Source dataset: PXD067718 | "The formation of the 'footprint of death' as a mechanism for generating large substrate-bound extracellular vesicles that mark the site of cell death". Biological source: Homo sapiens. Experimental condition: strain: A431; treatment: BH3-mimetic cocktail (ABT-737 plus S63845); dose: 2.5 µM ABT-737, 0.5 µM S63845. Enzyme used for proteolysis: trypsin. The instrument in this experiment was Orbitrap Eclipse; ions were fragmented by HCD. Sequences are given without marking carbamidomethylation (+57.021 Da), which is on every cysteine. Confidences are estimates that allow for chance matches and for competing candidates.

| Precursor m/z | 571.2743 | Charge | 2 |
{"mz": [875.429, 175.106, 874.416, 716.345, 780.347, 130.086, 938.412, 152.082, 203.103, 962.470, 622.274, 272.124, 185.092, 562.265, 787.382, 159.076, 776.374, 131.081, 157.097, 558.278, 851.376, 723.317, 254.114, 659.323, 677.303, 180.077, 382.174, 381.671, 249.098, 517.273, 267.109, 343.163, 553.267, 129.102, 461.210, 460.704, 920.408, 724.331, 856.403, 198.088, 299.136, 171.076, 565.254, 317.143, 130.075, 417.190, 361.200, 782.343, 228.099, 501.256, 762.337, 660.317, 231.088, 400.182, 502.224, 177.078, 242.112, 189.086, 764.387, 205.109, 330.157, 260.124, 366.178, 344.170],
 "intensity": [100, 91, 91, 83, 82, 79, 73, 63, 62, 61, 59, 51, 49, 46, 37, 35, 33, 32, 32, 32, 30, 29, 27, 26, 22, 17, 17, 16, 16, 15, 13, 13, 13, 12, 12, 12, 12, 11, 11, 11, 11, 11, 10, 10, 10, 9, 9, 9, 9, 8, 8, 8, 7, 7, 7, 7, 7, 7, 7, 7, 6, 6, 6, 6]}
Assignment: (ac)-HSVVCPASSR [0.55] / other [0.45]
Precursor neutral mass: 1140.534 Da
Ion assignments:
a(1): 152.082
b(1): 180.077
b(2)-18: 249.098
b(2): 267.109
internal PASS: 343.163
b(3): 366.178
y(5): 517.273
precursor-18^2: 562.265
y(6): 677.303
y(7): 776.374
y(9): 962.470